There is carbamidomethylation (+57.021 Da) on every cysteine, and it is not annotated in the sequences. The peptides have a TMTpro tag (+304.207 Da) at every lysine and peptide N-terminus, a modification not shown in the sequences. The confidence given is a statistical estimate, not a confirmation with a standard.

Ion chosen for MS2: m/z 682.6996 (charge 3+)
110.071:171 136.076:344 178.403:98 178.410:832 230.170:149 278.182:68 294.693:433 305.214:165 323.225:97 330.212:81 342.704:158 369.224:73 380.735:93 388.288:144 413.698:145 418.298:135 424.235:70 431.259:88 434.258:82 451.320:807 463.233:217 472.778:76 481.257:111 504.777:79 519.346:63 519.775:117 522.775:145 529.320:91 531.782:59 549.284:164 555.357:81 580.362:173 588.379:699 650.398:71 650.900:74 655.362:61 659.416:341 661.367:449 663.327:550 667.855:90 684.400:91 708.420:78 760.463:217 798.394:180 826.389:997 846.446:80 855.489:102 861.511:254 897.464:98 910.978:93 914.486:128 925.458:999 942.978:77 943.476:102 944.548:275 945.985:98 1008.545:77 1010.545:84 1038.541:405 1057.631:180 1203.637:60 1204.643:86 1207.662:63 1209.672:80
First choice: EDNYVIM[Oxidation]TTAHK 99%
Modifications: oxidation on M7; Molecular formula: C77[13C]14H146N18[15N]4O28S; Calculated monoisotopic mass: 2045.0749 Da; Mass error: +1.0 ppm; Bonds covered: 11 of 11; Protein: Endoplasmic reticulum lectin 1 (ERLEC1, Q96DZ1); Organism: Homo sapiens; Observed mass: 2045.077 Da; Order taken from the database: none
Assigned peaks: 110.07 = immonium H, 136.08 = immonium Y, 294.69 = y2^2, 305.21 = intact tag, 330.21 = y3^2, 380.74 = y4^2, 431.26 = y5^2, 434.26 = b1, 451.32 = y1, 472.78 = y6-CH4SO^2, 504.78 = y6^2, 549.28 = b2, 588.38 = y2, 659.42 = y3, 661.37 = precursor-CH4SO^3, 663.33 = b3, 760.46 = y4, 798.39 = b11^2, 826.39 = b4, 861.51 = y5, 897.46 = a5, 925.46 = b5, 944.55 = y6-CH4SO, 1008.55 = y6, 1010.55 = a6, 1038.54 = b6, 1057.63 = y7-CH4SO

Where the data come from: This one is from Homo sapiens. Sample conditions: strain: HCT116; material: cell lysate; extract: soluble fraction after 48-58 °C heat gradient; multiplexed treatments: water control, O-acetyl-ADP-ribose, ADP-ribose, nicotinamide, NAD, AMP (1 mM each). Proteolysis: trypsin. Peptides were fragmented with HCD and the spectra were recorded on Orbitrap Fusion Lumos.